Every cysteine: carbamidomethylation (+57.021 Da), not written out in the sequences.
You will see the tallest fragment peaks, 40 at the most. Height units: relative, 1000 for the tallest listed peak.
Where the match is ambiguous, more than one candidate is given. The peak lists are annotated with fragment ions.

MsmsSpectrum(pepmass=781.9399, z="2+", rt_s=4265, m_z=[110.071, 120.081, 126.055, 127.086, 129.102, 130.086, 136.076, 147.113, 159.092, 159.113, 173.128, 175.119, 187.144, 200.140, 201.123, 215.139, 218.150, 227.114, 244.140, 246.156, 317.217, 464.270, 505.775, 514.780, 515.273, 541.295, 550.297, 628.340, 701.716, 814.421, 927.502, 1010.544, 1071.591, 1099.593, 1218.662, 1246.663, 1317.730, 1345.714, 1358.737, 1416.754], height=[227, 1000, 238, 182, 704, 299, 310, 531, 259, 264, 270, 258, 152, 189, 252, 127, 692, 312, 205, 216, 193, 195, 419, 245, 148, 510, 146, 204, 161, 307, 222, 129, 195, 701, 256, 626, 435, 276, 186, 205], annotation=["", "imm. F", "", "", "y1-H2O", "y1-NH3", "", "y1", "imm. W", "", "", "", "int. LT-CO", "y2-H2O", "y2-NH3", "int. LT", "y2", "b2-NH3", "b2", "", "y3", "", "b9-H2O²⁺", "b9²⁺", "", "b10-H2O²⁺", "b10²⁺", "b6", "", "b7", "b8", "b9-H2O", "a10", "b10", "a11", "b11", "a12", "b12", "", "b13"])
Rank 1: SRPSSLWLTAFVAK
Conf.: 0.99
Modified residues: none; Theoretical neutral mass: 1561.8617 Da; Precursor mass error: +2.3 ppm; Explained intensity: 79%; Cleavages seen: 9 of 13; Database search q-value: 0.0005; Source protein: NTR domain-containing protein (DPMN_128611, A0A9D4JWL6); Organism: Dreissena polymorpha; Observed mass: 1561.865 Da; Order not shown by the fragments: S1-R2, P3-L6

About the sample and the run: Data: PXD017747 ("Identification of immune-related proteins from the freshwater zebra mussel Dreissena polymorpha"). Sample: Dreissena polymorpha. Protein cleavage by trypsin. Recorded on Q Exactive HF.